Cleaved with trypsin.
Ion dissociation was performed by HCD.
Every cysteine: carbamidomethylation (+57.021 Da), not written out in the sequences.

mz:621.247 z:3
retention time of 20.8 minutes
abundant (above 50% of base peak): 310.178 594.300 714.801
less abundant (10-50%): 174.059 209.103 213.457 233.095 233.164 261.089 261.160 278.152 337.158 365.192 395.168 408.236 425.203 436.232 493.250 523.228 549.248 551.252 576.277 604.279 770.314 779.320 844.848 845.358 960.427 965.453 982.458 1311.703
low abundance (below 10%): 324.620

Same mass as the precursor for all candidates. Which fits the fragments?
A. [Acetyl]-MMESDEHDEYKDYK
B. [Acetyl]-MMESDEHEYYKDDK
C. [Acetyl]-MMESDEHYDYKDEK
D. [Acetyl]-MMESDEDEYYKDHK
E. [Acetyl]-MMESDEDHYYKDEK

Result: A, [Acetyl]-MMESDEHDEYKDYK.

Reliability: secure
What each peak is: b1 = 174.059, y2 = 310.178, y3 = 425.203, y8^2 = 549.248, y11^2 = 714.801, y12-H2O^2 = 770.314, y12^2 = 779.320, y13^2 = 844.848, y7 = 960.427